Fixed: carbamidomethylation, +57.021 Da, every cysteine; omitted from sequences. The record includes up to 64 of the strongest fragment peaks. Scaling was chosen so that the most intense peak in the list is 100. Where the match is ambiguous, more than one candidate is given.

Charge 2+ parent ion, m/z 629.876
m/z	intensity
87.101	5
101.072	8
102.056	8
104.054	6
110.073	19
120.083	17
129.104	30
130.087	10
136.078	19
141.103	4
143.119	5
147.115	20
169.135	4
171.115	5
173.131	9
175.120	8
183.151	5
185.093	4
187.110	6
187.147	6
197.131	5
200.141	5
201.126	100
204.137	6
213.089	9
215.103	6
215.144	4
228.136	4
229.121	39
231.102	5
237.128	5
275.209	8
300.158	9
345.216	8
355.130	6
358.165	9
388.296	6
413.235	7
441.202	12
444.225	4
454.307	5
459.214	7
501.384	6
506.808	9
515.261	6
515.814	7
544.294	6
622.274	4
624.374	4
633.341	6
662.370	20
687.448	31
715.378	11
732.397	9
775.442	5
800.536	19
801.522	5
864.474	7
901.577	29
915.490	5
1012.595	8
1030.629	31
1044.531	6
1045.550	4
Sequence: DIETIGEILKK - 0.99
Mods: none; Molecular formula: C56H99N13O19; Theoretical neutral mass: 1257.7180 Da; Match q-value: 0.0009; Observed mass: 1257.737 Da; Specificity: one end was not made by the enzyme
Ion assignments:
- 201.126: a2+
- 229.121: b2+
- 687.448: y6+
- 1030.629: y9+
- 129.104: y1-H2O+
- 901.577: y8+
- 147.115: y1+
- 800.536: y7+
- 441.202: b4-H2O+
- 130.087: y1-NH3+
- 358.165: b3+
- 213.089: internal ET-H2O
- 506.808: y9-H2O++
- 300.158: internal IGE
- 275.209: y2+
- 102.056: imm(E)
- 459.214: b4+
- 515.814: y9++
- 388.296: y3+
- 187.147: internal TI-CO
- 501.384: y4+
- 143.119: internal IG-CO
- 231.102: internal ET
- 197.131: internal TI-H2O
- 171.115: internal IG
- 215.144: internal TI

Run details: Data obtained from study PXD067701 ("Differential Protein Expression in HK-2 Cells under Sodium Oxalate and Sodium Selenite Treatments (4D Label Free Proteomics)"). Origin (species): Homo sapiens. Recorded for this sample: strain: HK-2; material: cells; treatment: sodium oxalate. Digestion was done with trypsin. Note that the data were acquired on Q Exactive with HCD fragmentation.